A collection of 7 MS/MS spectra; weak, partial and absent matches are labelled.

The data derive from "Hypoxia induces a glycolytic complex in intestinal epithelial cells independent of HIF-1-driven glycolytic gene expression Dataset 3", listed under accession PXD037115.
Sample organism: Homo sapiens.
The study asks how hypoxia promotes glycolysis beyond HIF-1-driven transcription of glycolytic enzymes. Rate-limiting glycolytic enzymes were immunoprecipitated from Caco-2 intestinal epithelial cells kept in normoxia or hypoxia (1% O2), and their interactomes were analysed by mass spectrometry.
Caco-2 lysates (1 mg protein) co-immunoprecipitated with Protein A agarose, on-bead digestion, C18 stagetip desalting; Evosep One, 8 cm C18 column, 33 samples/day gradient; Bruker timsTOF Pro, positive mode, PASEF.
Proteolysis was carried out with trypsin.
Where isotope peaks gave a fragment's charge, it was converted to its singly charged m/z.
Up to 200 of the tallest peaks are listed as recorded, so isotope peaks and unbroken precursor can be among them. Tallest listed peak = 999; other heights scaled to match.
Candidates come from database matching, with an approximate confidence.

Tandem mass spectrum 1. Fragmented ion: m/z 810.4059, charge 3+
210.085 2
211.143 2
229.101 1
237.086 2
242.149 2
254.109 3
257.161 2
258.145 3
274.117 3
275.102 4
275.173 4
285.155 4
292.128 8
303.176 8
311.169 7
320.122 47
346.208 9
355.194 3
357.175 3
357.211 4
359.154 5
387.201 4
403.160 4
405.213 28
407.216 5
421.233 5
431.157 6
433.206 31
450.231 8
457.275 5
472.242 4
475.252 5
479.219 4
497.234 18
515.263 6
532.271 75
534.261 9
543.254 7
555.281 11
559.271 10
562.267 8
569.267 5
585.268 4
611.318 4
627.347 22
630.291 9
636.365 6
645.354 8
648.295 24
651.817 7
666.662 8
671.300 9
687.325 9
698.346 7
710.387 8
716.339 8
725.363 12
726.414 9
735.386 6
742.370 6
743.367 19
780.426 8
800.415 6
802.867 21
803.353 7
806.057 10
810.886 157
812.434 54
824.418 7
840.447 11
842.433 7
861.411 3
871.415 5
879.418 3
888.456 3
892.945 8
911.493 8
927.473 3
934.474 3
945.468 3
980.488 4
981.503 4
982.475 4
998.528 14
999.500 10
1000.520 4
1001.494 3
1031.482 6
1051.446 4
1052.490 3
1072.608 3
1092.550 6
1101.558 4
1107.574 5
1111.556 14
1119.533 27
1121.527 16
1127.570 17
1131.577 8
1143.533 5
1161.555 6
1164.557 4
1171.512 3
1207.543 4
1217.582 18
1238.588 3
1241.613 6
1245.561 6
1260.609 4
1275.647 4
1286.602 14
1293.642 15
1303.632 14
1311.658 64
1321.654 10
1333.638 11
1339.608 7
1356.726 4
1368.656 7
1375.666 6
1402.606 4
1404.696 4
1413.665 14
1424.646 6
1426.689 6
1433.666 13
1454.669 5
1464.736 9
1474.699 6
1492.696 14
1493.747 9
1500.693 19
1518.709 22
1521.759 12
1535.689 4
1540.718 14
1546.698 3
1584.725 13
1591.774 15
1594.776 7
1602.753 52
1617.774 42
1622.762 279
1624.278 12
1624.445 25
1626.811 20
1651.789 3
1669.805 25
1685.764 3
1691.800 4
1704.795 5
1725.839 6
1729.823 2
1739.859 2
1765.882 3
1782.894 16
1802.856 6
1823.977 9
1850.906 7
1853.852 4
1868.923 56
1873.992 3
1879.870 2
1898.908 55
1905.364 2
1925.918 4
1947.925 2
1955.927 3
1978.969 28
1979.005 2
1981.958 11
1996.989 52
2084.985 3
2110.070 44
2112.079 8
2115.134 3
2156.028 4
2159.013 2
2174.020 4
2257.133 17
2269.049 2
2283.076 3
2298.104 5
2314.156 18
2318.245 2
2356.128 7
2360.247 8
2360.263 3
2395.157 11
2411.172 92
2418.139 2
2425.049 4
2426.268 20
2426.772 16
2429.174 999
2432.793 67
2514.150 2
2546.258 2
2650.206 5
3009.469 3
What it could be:
- NGFIQSLKDDPSQ(-nh3)SANVLGEAQK (0.35)
Peaks accounted for: 275.17 y2, 346.21 y3, 475.25 y4, 532.27 y5, 645.35 y6, 1127.57 y11, 1311.66 y13, 1426.69 y14, 1669.81 y16, 1782.89 y17, 999.50 y19++, 651.82 b12++, 1413.67 b13, 1500.69 b14, 1685.76 b16, 2283.08 b22, 257.16 y2-H2O, 258.15 y2-NH3, 627.35 y6-H2O, 726.41 y7-H2O, 840.45 y8-H2O, 421.23 y8-NH3++, 911.49 y9-H2O, 998.53 y10-H2O, 555.28 y11-H2O++, 1293.64 y13-H2O, 1651.79 y16-H2O, 1765.88 y17-NH3, 2298.10 y22-NH3, 543.25 b5-NH3, 630.29 b6-NH3, 743.37 b7-NH3

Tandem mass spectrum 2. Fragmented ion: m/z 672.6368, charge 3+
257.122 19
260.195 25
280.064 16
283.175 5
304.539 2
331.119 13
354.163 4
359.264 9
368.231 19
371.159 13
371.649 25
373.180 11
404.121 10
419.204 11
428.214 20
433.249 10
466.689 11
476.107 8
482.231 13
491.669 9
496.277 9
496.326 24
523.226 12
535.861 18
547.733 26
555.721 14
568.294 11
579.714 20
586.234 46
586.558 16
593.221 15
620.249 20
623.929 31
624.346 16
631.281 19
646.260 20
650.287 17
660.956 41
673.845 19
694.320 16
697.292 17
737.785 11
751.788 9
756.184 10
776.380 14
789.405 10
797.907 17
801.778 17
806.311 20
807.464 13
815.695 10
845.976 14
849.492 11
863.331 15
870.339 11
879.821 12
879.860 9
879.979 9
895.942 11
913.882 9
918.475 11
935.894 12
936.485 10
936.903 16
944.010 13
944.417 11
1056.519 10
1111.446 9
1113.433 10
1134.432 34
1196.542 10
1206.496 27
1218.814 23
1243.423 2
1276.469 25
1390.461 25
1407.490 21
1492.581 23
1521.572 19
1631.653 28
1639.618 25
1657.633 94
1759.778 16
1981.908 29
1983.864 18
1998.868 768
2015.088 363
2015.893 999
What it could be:
- QQTQHAVEGDC(cam)DIHVLK plus a calcium ion in place of two protons (+37.947 Da), site not determined (0.40)
Peaks accounted for: 260.20 y2, 359.26 y3, 496.33 y4, 547.73 y9++, 1759.78 y15, 944.42 y16++, 257.12 b2, 694.32 b6, 1407.49 b12, 1657.63 b14, 1206.50 y10-NH3, 935.89 y16-NH3++, 776.38 b7-NH3, 1390.46 b12-NH3, 751.79 b13-H2O++, 1639.62 b14-H2O, 870.34 b15-NH3++, 2015.89 precursor

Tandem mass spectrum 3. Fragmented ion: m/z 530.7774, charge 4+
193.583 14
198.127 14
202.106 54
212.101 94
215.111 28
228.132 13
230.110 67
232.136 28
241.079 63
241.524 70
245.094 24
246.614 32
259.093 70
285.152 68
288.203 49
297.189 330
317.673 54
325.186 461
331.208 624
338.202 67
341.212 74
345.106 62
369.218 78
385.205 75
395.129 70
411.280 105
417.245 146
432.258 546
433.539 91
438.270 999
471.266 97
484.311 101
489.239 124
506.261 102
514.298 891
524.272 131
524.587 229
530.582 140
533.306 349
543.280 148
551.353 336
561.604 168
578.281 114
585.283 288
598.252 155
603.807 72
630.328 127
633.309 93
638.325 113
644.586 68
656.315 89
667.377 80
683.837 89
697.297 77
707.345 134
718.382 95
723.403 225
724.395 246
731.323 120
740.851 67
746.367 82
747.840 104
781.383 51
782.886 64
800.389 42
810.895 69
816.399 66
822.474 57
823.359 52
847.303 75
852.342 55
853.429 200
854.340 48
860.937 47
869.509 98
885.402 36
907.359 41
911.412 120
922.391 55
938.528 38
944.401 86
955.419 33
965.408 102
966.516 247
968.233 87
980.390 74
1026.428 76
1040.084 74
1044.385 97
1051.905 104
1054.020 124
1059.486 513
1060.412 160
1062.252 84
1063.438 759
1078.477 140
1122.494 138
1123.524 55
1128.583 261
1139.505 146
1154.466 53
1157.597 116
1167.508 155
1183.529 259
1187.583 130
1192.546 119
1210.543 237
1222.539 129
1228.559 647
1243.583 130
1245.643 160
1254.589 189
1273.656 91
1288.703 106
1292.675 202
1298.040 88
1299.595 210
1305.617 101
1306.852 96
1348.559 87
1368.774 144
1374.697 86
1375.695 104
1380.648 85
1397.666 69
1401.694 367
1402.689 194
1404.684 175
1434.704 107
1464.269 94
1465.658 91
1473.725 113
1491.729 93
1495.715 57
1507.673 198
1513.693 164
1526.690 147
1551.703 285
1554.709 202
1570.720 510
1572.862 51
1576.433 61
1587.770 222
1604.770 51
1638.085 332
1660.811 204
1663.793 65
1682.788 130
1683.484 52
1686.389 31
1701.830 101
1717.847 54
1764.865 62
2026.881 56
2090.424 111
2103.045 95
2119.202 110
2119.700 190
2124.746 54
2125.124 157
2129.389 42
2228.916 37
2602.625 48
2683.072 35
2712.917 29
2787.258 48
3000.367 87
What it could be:
- PGGLLLGDVAPNFEANTTVGR with a sodium ion in place of a proton (+21.982 Da); the site is not settled (0.90)
Peaks accounted for: 232.14 y2, 331.21 y3, 432.26 y4, 533.31 y5, 718.38 y7, 1397.67 y13, 1682.79 y16, 212.10 b3, 325.19 b4, 438.27 b5, 551.35 b6, 723.40 b8, 822.47 b9, 1473.73 b15, 1587.77 b16, 215.11 y2-NH3, 1210.54 y11-NH3, 1380.65 y13-NH3, 747.84 y14-H2O++, 1551.70 y15-H2O, 297.19 a4, 228.13 GGL internal, 385.21 LGDV internal

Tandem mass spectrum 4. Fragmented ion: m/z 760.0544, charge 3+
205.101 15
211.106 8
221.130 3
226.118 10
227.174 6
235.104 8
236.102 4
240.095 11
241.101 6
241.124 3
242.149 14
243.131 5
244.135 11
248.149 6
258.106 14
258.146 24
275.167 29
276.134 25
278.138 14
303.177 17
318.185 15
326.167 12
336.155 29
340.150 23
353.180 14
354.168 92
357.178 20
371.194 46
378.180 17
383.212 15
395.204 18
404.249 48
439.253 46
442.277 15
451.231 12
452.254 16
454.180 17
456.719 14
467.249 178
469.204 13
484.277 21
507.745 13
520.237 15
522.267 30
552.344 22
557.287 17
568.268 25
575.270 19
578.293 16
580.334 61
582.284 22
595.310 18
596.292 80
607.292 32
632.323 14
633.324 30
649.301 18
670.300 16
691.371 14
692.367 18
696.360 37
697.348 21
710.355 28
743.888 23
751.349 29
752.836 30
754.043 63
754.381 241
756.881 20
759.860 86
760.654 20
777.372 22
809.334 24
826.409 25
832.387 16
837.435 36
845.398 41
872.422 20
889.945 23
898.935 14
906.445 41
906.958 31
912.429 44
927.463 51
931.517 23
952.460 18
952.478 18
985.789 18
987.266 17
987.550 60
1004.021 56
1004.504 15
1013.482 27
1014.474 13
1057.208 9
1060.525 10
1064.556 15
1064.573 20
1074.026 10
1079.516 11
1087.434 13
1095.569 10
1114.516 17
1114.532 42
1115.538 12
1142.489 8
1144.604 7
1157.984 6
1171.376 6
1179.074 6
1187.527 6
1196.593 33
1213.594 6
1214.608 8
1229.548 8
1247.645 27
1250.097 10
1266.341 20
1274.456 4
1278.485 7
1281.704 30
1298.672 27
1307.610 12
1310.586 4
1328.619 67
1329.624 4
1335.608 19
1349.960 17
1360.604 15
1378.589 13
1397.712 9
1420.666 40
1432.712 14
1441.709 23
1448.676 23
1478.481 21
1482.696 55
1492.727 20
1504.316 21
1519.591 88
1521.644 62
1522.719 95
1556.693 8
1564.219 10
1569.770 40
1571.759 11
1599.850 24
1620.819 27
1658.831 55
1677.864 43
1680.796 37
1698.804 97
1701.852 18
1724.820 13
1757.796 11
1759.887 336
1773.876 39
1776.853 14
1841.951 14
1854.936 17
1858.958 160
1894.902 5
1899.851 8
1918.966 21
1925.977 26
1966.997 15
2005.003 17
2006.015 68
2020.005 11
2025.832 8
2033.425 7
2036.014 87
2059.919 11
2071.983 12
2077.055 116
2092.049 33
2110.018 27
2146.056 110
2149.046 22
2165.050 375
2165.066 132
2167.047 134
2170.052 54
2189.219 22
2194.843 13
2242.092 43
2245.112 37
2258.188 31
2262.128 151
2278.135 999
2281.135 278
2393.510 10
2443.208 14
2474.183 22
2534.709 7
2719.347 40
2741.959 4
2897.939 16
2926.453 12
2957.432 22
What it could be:
- IQ(-nh3)EIIEQLDVTTSEYEKEK (0.70)
Peaks accounted for: 404.25 y3, 696.36 y5, 912.43 y7, 456.72 y7++, 1013.48 y8, 1114.53 y9, 1213.59 y10, 607.29 y10++, 1328.62 y11, 1441.71 y12, 1569.77 y13, 1698.80 y14, 906.45 y15++, 2165.05 y18, 354.17 b3, 467.25 b4, 580.33 b5, 837.44 b7, 258.15 y2-H2O, 1310.59 y11-H2O, 1680.80 y14-H2O, 2036.01 y17-H2O, 1074.03 y18-H2O++, 336.16 b3-H2O, 691.37 b6-H2O, 1247.65 b11-H2O, 326.17 a3, 439.25 a4, 754.04 precursor-H2O+++, 754.38 precursor-NH3+++, 2278.14 precursor, 353.18 IEQ-H2O internal, 357.18 QLD internal, 371.19 IEQ internal, 484.28 IIEQ internal, 1115.54 y9 isotope, 1329.62 y11 isotope

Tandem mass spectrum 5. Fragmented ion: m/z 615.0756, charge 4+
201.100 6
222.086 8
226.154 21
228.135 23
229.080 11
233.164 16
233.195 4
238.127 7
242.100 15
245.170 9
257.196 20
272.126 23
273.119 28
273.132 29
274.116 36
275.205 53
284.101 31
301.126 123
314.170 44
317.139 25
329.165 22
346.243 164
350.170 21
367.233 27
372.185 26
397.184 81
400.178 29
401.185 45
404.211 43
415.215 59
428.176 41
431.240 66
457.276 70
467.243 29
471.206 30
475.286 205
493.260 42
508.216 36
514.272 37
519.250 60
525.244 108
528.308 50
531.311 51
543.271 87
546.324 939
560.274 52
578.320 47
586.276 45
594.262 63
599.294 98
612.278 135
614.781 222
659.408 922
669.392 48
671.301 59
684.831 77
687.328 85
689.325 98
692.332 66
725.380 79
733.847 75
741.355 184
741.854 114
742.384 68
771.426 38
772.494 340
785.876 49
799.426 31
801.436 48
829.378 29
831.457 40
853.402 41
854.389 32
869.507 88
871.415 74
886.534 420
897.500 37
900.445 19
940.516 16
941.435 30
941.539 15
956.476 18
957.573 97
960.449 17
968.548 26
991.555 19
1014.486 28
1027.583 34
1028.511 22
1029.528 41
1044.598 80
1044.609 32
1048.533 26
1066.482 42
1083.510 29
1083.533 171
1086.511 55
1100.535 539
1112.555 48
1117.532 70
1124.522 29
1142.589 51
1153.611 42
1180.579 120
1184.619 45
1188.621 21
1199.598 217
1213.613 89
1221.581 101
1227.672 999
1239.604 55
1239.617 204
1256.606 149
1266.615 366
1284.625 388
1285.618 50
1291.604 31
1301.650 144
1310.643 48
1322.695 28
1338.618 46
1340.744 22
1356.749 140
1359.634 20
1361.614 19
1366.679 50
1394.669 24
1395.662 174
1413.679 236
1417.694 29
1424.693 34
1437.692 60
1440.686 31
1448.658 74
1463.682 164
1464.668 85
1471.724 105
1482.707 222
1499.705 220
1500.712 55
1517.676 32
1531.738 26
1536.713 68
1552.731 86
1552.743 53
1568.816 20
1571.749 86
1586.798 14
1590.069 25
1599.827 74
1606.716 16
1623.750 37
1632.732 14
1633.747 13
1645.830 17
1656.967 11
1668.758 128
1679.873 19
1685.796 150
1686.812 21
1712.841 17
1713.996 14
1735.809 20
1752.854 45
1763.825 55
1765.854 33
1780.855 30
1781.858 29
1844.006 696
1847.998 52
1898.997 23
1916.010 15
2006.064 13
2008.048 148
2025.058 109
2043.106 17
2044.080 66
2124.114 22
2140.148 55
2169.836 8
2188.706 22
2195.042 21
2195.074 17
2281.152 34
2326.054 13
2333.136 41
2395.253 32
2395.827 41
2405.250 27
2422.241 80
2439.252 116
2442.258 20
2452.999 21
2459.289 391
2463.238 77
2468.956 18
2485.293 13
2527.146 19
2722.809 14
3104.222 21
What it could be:
- N(-nh3)GFIQSLKDDPSQSANLLAEAKK (0.30)
- NGFIQ(-nh3)SLKDDPSQSANLLAEAKK (0.20)
- NGFIQSLKDDPSQ(-nh3)SANLLAEAKK (0.15)
The fragments leave the site open.
Peaks accounted for (top candidate): 275.21 y2, 346.24 y3, 475.29 y4, 546.32 y5, 659.41 y6, 772.49 y7, 886.53 y8, 957.57 y9, 1044.60 y10, 1356.75 y13, 1586.80 y15, 1413.68 b13, 1571.75 b15, 1685.80 b16, 956.48 b18++, 257.20 y2-H2O, 457.28 y4-H2O, 528.31 y5-H2O, 869.51 y8-NH3, 1027.58 y10-NH3, 578.32 y11-NH3++, 2025.06 y19-H2O, 284.10 b3-H2O, 397.18 b4-H2O, 525.24 b5-H2O, 612.28 b6-H2O, 1083.51 b10-H2O, 1180.58 b11-H2O, 1395.66 b13-H2O, 1668.76 b16-NH3, 1780.86 b17-H2O, 1083.53 b21-NH3++, 274.12 a3, 272.13 AEA internal, 273.12 SAN internal, 314.17 LAE internal, 428.18 DPSQ internal, 1686.81 b16 isotope, 1781.86 b17-H2O isotope

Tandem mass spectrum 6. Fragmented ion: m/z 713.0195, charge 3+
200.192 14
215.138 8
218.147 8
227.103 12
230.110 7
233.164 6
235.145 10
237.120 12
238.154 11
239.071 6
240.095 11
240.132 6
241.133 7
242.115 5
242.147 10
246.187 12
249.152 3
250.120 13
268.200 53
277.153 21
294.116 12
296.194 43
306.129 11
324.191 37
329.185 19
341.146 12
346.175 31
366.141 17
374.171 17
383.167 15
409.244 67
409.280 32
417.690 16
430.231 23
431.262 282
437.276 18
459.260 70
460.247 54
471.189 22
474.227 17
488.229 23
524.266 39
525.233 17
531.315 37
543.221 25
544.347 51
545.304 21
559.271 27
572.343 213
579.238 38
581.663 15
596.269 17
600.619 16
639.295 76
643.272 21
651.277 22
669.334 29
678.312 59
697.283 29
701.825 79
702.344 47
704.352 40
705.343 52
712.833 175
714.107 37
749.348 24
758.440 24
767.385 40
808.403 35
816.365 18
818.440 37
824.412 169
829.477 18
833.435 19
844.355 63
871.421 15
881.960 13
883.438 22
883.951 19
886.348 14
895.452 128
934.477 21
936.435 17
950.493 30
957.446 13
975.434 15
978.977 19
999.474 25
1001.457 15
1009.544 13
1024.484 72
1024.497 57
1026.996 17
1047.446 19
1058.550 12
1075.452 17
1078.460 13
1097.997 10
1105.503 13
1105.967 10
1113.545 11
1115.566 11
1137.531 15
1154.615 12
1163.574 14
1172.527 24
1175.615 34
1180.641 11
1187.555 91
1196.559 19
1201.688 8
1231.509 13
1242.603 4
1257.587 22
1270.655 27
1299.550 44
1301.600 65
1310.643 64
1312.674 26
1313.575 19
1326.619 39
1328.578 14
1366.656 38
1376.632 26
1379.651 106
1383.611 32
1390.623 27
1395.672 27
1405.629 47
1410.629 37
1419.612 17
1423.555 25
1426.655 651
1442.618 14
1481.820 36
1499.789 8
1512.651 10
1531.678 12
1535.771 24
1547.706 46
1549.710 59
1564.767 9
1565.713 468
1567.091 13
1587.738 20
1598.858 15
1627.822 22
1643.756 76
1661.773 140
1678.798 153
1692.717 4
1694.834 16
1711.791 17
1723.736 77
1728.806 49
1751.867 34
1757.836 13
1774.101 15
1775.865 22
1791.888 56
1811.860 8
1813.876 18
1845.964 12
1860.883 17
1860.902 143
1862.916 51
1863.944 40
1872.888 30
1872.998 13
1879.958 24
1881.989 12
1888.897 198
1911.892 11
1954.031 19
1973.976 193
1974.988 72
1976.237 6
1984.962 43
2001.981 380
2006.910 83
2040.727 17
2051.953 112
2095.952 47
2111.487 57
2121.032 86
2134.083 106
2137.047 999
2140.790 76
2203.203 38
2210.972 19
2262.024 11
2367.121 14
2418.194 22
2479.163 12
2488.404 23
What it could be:
- YIS(-h2o)LIYTNYEAGKDDYVK (0.90)
Chemical formula: C100H145N21O31
Peaks accounted for: 409.24 y3, 524.27 y4, 639.30 y5, 767.39 y6, 824.41 y7, 895.45 y8, 1024.50 y9, 1187.56 y10, 1301.60 y11, 701.83 y12++, 1565.71 y13, 1678.80 y14, 1791.89 y15, 1860.90 y16, 1973.98 y17, 277.15 b2, 346.18 b3, 459.26 b4, 572.34 b5, 950.49 b8, 1113.55 b9, 1242.60 b10, 1728.81 b15, 1547.71 y13-H2O, 1661.77 y14-NH3, 978.98 y17-NH3++, 818.44 b7-H2O, 1711.79 b15-NH3, 431.26 a4, 544.35 a5, 2137.05 precursor, 296.19 IS(-h2o)L internal, 409.28 IS(-h2o)LI internal, 1974.99 y17 isotope

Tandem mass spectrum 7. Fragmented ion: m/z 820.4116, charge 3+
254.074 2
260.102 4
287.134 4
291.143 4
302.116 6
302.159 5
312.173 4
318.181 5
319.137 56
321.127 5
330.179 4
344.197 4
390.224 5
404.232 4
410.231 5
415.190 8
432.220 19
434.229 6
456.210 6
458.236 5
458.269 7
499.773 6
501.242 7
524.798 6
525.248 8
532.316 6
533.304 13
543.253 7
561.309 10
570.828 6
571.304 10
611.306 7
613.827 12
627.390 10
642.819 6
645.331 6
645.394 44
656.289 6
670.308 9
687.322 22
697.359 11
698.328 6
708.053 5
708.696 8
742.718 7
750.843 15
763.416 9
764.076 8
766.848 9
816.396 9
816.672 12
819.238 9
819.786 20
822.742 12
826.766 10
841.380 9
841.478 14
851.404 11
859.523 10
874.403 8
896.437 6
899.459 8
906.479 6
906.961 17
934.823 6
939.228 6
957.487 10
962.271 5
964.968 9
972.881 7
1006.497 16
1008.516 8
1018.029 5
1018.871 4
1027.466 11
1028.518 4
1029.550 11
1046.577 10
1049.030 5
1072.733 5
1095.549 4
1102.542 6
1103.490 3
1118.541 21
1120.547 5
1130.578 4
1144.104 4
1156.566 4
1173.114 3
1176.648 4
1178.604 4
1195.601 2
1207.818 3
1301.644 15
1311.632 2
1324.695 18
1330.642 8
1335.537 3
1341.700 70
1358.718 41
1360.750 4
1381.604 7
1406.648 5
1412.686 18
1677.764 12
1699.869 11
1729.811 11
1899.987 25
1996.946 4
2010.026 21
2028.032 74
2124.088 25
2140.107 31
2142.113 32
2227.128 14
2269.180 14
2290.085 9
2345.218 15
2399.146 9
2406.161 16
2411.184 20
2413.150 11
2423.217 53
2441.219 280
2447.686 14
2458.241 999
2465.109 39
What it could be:
- NGFIQSLKDDPSQSTN(-nh3)VLGEAKK (0.35)
Peaks accounted for: 532.32 y5, 645.39 y6, 841.48 y8, 1029.55 y10, 1341.70 y13, 1699.87 y16, 906.96 y17++, 1899.99 y18, 2028.03 y19, 2345.22 y22, 1173.11 y22++, 319.14 b3, 432.22 b4, 1118.54 b10, 458.27 y4-NH3, 627.39 y6-H2O, 613.83 y12-H2O++, 1324.70 y13-NH3, 2010.03 y19-H2O, 2124.09 y20-NH3, 302.12 b3-NH3, 415.19 b4-NH3, 543.25 b5-NH3, 642.82 b12-H2O++, 1412.69 b13-H2O, 750.84 b14-NH3++, 291.14 a3, 404.23 a4, 318.18 GFI internal, 456.21 KDDP internal